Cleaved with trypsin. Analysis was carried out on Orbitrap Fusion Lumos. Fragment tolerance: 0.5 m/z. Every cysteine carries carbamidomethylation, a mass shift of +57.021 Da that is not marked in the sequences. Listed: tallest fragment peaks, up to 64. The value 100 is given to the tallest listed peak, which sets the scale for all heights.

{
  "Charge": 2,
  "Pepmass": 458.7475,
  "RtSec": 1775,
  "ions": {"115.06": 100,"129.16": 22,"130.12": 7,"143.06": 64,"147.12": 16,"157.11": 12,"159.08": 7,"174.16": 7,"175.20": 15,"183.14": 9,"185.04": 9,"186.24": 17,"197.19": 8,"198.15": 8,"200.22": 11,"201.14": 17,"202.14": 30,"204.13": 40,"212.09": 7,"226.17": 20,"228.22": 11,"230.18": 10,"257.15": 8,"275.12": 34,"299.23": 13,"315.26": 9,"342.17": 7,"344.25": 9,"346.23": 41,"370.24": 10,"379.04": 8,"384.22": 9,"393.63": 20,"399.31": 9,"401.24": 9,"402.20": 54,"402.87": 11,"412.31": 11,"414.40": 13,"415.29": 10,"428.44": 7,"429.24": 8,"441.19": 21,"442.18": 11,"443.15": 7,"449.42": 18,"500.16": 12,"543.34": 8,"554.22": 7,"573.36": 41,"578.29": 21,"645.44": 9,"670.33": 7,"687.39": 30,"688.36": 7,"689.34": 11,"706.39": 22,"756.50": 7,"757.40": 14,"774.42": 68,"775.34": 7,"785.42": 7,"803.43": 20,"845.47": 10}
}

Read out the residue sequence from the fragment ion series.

The precursor at m/z 458.7475, charge 2+, has a neutral mass of 915.480 Da.

y ions: C-terminus first, starting mass water plus a proton (19.018):
y1 147.12: +128.10 = K/Q
y2 204.13: +57.01 = G
y3 275.12: +70.99 = A
y4 346.23: +71.11 = A
y6 573.36: +227.13 = tentatively A + R, or K/Q + V, or L/I + N, order unknown
y7 687.39: +114.03 = N
y8 774.42: +87.03 = S
y9 845.47: +71.05 = A
Last y ion to MH+: 71.02 = A

b-ion series, N-terminus onward, starting at 1.007 (a proton):
b2 143.06: +142.05 = possibly A + A
b3 230.18: +87.12 = S

Result: AASN[gap 227.13]AAG(K/Q), incomplete where a mass is shown.

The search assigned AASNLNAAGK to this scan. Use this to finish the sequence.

- LN: calculated 227.127, observed 227.13
Peptide mass: 915.477 Da (calculated).

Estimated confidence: very high
Peak identities: 147.12 [y_1]; 204.13 [y_2]; 275.12 [y_3]; 346.23 [y_4]; 573.36 [y_6]; 687.39 [y_7]; 774.42 [y_8]; 845.47 [y_9]; 143.06 [b_2]; 230.18 [b_3]; 129.16 [y_1-H2O]; 257.15 [y_3-H2O]; 670.33 [y_7-NH3]; 756.50 [y_8-H2O]; 757.40 [y_8-NH3]; 212.09 [b_3-H2O]; 554.22 [b_6-NH3]; 115.06 [a_2]; 202.14 [a_3]; 429.24 [a_5]; 543.34 [a_6]; 344.25 [b_4 or y_7^2]; 688.36 [y_7 iso1]; 775.34 [y_8 iso1]